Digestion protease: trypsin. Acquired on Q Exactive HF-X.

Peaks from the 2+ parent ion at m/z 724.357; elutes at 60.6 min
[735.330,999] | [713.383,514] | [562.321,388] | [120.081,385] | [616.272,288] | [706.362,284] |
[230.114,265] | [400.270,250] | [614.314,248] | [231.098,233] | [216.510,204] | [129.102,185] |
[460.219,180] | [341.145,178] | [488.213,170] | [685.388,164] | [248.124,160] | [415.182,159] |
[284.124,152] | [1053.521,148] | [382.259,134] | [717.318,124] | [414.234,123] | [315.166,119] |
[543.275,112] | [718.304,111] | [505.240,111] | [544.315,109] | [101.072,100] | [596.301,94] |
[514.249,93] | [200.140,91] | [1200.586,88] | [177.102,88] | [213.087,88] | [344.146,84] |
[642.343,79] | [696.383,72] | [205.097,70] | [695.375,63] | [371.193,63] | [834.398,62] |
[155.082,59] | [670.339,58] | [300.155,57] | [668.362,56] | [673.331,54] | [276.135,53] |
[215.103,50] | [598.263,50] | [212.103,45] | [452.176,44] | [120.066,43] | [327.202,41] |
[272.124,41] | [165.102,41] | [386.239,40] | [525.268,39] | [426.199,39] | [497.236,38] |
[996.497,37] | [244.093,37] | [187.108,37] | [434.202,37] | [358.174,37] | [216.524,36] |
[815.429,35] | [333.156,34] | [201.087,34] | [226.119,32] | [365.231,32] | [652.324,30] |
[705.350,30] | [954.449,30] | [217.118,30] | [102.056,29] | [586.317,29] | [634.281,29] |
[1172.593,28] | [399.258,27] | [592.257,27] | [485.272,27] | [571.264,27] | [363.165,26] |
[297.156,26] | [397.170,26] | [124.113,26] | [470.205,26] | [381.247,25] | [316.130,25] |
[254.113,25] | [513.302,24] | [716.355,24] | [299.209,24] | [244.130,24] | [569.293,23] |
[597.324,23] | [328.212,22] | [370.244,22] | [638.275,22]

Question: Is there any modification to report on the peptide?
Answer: Nope.

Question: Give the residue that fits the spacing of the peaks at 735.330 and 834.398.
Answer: The residue matching the gap of 99.068 is valine (V), residue mass 99.068.

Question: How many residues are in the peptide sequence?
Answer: The peptide is 14 residues long.

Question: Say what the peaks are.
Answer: {"y_1+": 120.066, "y_2+": 248.124, "y_6+": 638.275, "y_7+": 735.330, "y_8+": 834.398, "b_2+": 200.140, "b_3+": 315.166, "b_4+": 414.234, "b_5+": 543.275, "b_6+": 614.314, "b_7+": 713.383, "b_10+": 996.497, "b_11+": 1053.521, "b_12+": 1200.586, "y_1-H2O+": 102.056, "y_2-H2O+": 230.114, "y_2-NH3+": 231.098, "y_4-H2O+": 434.202, "y_7-H2O+": 717.318, "y_7-NH3+": 718.304, "b_3-H2O+": 297.156, "b_5-H2O+": 525.268, "b_6-H2O+": 596.301, "b_7-H2O+": 695.375, "a_4+": 386.239, "a_6+": 586.317, "a_7+": 685.388, "a_12+": 1172.593, "int. PG": 155.082, "int. GF-CO": 177.102, "int. DV-CO": 187.108, "int. EA": 201.087, "int. GF": 205.097, "int. DV": 215.103, "int. GEG": 244.093, "int. KD": 244.130, "int. FQ": 276.135, "int. PGE": 284.124, "int. VEA": 300.155, "int. GFQ": 333.156, "int. PGEG": 341.145, "int. DVE": 344.146, "int. DVEA": 415.182, "int. PGEGF": 488.213, "int. PGEGFQ": 616.272, "Q immonium": 101.072, "F immonium": 120.081}

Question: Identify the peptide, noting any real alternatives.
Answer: AKDVEAVPGEGFQT
ID confidence: 99%

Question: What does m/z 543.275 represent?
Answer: The ion observed at m/z 543.275 is b_5+. It represents the first 5 residues (AKDVE), charge 1+.